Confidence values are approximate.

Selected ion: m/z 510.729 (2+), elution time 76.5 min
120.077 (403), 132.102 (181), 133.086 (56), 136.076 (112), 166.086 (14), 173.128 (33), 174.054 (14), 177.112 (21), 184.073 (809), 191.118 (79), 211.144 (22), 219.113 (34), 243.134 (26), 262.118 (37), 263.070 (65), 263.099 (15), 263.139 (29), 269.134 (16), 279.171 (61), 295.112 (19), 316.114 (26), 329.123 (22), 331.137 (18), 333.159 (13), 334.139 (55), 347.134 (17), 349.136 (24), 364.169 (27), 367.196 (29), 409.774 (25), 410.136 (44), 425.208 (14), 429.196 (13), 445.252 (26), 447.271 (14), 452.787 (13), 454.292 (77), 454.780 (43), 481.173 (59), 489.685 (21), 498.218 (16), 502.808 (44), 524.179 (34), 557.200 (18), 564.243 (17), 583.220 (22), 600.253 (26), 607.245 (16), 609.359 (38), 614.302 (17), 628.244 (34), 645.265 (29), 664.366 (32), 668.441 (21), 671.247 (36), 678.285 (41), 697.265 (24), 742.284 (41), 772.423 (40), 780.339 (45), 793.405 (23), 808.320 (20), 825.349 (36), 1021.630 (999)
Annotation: 132.102 (y1); 279.171 (y2); 219.113 (b2); 334.139 (b3); 481.173 (b4); 628.244 (b5); 742.284 (b6); 564.243 (b5-CH4SO); 678.285 (b6-CH4SO); 191.118 (a2); 600.253 (a5)
Candidates:
1. AFDM(ox)FNFL [probable]
Modifications: oxidation on M4 | Explained intensity: 15% | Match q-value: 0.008 | Stretches of unproven order: A1-F2

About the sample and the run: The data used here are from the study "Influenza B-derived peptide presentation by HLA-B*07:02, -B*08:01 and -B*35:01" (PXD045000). The sample was taken from Homo sapiens. Conditions of this sample: strain: C1R.B*07:02; material: B-lymphoblastoid cells; genotype: transfected with HLA-B*07:02; treatment: uninfected; extract: HLA class I peptides immunopurified with W6/32 antibody; fraction: pool 8. Was there a digestion step? No, the peptides were measured without protease treatment. Analysis was carried out on Q Exactive.